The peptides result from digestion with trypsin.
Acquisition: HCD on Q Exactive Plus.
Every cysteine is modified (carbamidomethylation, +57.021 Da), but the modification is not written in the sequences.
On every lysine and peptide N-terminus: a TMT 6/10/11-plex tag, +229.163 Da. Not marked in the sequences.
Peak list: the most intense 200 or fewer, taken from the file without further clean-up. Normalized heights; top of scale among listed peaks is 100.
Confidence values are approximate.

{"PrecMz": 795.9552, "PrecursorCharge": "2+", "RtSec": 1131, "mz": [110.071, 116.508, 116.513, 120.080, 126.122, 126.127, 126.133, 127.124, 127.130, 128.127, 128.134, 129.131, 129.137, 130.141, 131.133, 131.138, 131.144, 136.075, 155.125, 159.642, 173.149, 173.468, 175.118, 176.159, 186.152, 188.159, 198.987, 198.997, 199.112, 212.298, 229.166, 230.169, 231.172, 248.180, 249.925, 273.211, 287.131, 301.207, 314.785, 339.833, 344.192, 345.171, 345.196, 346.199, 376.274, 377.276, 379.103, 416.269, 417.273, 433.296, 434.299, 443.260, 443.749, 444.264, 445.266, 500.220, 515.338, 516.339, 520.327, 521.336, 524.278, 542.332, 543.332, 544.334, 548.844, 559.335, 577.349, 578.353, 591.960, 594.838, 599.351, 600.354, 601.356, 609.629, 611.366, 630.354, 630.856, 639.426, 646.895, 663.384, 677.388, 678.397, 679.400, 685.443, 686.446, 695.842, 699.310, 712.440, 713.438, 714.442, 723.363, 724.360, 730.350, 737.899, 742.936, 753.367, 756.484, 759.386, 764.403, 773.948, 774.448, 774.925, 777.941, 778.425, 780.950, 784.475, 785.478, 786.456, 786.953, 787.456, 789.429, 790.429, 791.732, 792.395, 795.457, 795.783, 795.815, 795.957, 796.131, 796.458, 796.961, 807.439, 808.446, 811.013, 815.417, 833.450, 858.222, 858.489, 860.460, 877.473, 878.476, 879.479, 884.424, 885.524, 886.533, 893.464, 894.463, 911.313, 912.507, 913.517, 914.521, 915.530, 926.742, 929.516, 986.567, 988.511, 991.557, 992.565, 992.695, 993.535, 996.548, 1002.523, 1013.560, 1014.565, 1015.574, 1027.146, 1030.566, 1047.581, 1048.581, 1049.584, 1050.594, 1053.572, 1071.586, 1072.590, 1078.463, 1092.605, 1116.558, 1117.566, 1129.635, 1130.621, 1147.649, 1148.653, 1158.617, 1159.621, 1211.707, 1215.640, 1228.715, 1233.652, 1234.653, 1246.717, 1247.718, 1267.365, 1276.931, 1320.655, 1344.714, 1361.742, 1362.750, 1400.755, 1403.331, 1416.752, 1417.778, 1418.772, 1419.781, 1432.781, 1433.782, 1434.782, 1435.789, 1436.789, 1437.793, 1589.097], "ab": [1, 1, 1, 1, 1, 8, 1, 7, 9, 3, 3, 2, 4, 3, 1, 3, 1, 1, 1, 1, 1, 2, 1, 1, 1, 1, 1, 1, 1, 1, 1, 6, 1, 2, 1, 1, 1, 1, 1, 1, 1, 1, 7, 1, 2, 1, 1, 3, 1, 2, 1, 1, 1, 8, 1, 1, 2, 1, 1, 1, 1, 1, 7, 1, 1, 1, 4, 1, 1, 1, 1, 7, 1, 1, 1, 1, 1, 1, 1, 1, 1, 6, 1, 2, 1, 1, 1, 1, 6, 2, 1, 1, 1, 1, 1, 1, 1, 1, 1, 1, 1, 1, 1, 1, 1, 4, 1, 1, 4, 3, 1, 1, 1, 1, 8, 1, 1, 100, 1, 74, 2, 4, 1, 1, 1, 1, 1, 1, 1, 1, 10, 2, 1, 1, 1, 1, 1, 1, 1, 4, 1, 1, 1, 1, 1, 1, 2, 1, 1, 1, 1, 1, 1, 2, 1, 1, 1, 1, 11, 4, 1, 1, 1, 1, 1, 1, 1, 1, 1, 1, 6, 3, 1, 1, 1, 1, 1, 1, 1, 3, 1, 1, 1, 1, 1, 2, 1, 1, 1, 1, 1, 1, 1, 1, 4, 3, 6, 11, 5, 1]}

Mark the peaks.
126.122	reporter
126.127	reporter
126.133	reporter
127.124	reporter
127.130	reporter
128.127	reporter
128.134	reporter
129.131	reporter
129.137	reporter
130.141	reporter
131.133	reporter
131.138	reporter
131.144	reporter
230.169	whole tag
231.172	whole tag isotope
345.196	b1
346.199	b1 isotope
376.274	y1
377.276	y1 isotope
416.269	a2
417.273	a2 isotope
433.296	y2
434.299	y2 isotope
444.264	b2
445.266	b2 isotope
515.338	a3
516.339	a3 isotope
520.327	y3
543.332	b3
544.334	b3 isotope
559.335	y4-H2O
577.349	y4
578.353	y4 isotope
600.354	b4
601.356	b4 isotope
678.397	y5
679.400	y5 isotope
685.443	a5
686.446	a5 isotope
713.438	b5
714.442	b5 isotope
756.484	a6
784.475	b6
785.478	b6 isotope
786.953	prec-H2O^2
787.456	prec-H2O^2 isotope
789.429	y6-H2O
790.429	y6-H2O isotope
795.957	prec^2
796.458	prec^2 isotope
796.961	prec^2 2nd isotope
807.439	y6
808.446	y6 isotope
860.460	y7-H2O
878.476	y7
879.479	y7 isotope
885.524	a7
886.533	a7 isotope
913.517	b7
914.521	b7 isotope
915.530	b7 2nd isotope
986.567	a8
991.557	y8
992.565	y8 isotope
996.548	b8-H2O
1014.565	b8
1015.574	b8 isotope
1030.566	y9-H2O
1048.581	y9
1049.584	y9 isotope
1050.594	y9 2nd isotope
1053.572	b9-H2O
1071.586	b9
1072.590	b9 isotope
1129.635	y10-H2O
1130.621	y10-NH3
1147.649	y10
1148.653	y10 isotope
1158.617	b10
1159.621	b10 isotope
1215.640	b11
1228.715	y11-H2O
1246.717	y11
1247.718	y11 isotope

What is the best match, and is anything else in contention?
DVVGIAETGSGK (99%)

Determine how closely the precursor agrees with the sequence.
Theory gives m/z 795.9588; the error is then -4.5 ppm.

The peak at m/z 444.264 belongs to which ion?
mz=444.264; ion=b2; description=the first 2 residues (DV), charge 1+

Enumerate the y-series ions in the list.
y1, y2, y3, y4, y5, y6, y7, y8, y9, y10 and y11.